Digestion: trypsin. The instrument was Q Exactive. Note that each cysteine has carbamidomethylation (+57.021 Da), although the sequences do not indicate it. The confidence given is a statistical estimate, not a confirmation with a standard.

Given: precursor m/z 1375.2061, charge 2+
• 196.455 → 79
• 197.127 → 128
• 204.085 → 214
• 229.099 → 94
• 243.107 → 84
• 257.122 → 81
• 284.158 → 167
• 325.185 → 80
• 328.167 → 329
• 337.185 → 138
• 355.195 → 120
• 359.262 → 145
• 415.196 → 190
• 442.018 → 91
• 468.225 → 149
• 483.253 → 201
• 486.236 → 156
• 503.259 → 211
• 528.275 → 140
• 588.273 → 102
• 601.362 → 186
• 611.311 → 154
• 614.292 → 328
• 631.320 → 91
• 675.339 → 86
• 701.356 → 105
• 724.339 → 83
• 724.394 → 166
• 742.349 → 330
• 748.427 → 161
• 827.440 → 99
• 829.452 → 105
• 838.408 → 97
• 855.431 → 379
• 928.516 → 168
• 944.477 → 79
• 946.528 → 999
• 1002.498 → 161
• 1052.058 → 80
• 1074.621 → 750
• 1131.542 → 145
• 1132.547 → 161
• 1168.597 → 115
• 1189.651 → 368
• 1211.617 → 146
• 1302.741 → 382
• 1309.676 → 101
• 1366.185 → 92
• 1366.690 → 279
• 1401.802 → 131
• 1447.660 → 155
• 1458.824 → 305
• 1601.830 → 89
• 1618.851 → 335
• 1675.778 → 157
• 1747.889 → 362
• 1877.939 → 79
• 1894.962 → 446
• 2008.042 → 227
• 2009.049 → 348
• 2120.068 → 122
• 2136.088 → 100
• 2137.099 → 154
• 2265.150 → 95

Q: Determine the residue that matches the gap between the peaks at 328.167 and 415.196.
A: Gap of 87.029 observed, consistent with residue mass 87.032 for serine (S).

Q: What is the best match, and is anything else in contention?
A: MPVSAQQLFECGVLDKPTFNQLVK 99%

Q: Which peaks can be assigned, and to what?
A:
- internal-PV, 197.127
- b2, 229.099
- internal-NQ, 243.107
- internal-QQ, 257.122
- internal-PVS, 284.158
- b3, 328.167
- internal-PVSA, 355.195
- y3, 359.262
- b4, 415.196
- b5-H2O, 468.225
- internal-PVSAQ, 483.253
- b5, 486.236
- internal-FNQL, 503.259
- internal-PTFNQ, 588.273
- y5, 601.362
- internal-PVSAQQ, 611.311
- b6, 614.292
- internal-PTFNQL, 701.356
- b7-H2O, 724.339
- b7, 742.349
- y6, 748.427
- a8, 827.440
- b8-NH3, 838.408
- b8, 855.431
- y8-H2O, 928.516
- y8, 946.528
- b9, 1002.498
- y9, 1074.621
- b10, 1131.542
- b10 13C, 1132.547
- y10, 1189.651
- y21²⁺, 1211.617
- y11, 1302.741
- y23²⁺, 1309.676
- precursor-H2O²⁺, 1366.185
- precursor-NH3²⁺, 1366.690
- y12, 1401.802
- b13, 1447.660
- y13, 1458.824
- y14-NH3, 1601.830
- y14, 1618.851
- b15, 1675.778
- y15, 1747.889
- y16-NH3, 1877.939
- y16, 1894.962
- y17, 2008.042
- y17 13C, 2009.049
- y18, 2136.088
- y18 13C, 2137.099